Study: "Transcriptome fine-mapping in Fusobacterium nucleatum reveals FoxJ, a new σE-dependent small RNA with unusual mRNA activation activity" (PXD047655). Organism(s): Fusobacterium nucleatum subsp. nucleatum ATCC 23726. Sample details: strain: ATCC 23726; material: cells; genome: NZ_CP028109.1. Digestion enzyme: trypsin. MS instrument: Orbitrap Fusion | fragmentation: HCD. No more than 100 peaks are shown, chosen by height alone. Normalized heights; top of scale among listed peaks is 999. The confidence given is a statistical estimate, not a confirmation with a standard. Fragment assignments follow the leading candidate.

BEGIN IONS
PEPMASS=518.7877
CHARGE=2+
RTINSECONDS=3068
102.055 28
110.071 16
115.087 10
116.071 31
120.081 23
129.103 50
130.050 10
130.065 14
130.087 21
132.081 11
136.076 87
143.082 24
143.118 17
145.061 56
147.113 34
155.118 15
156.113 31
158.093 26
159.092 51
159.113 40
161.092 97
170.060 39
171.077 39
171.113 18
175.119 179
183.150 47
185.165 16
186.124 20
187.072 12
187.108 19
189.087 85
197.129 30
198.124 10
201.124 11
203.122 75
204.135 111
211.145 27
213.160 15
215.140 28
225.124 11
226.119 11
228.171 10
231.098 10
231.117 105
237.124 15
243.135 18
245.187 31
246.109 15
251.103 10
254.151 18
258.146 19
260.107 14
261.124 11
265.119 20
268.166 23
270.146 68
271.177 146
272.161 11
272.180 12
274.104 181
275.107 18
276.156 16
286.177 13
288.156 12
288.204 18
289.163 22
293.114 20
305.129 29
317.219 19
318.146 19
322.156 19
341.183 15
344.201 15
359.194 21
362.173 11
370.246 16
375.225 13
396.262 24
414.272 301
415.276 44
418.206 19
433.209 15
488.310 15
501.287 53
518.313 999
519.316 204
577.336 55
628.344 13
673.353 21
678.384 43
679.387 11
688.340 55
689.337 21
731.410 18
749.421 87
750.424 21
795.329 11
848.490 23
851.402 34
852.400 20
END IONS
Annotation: 147.113 y1 +K, 204.135 y2 +G, 317.219 y3 +I, 414.272 y4 +P, 577.336 y5 +Y, 678.384 y6 +T, 749.421 y7 +A, 848.490 y8 +V, 189.087 b2 +TS, 288.156 b3 +V, 359.194 b4 +A, 129.103 y1-H2O, 130.087 y1-NH3, 186.124 y2-H2O, 187.108 y2-NH3, 396.262 y4-H2O, 731.410 y7-H2O, 171.077 b2-H2O, 270.146 b3-H2O, 341.183 b4-H2O, 161.092 a2, 254.151 int(VAT-H2O), 258.146 int(SVA), 268.166 int(PIG), 272.161 int(VAT), 362.173 int(TYP), 433.209 int(ATYP), 136.076 Imm-Y, 415.276 y4+i, 679.387 y6+i, 750.424 y7+i
Possible peptides:
1. TSVATYPIGK (99%)
Chemical formula: C47H77N11O15
Calculated monoisotopic mass: 1035.5601 Da
Share of listed intensity explained: 31%
From protein: RND transporter, HAE1/HME family, permease protein (HMPREF0397_1742, D5REV7)
Position in protein: 208-217
Observed mass: 1035.561 Da
Residues whose order the peaks leave open: T1-S2